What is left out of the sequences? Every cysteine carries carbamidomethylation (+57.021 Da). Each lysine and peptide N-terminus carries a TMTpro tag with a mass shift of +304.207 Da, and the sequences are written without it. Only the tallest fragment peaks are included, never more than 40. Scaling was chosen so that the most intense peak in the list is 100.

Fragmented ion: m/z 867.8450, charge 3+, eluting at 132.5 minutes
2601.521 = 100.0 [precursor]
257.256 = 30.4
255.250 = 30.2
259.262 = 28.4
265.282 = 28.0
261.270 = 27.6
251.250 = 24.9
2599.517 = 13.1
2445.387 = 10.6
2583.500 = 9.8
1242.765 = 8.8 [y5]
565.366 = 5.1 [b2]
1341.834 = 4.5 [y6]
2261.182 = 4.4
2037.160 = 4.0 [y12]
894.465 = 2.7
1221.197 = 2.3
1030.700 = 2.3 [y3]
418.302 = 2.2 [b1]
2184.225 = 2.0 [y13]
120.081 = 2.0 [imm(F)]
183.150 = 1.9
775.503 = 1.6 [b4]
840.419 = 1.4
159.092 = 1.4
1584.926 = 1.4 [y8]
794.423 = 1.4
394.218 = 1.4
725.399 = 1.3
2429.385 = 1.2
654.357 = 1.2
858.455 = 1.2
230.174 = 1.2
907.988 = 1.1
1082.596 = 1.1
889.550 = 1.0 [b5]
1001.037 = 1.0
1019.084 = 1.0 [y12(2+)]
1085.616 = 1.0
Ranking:
1) LFPLNQQDVPDKFK - 0.90
PTMs: only the fixed ones
Formula: C103[13C]21H196N22[15N]6O31
Theoretical neutral mass: 2600.5148 Da
Intensity explained: 37%
Neutral mass: 2600.513 Da

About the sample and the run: The sample was prepared from Cricetulus griseus. Experimental condition: run type: fraction series; strain: CHO-K1 GS; material: cells; extract: tryptic peptides, high pH reversed-phase fraction; fraction: fraction 4. Digestion enzyme: trypsin. What were the spectra measured on? timsTOF Pro.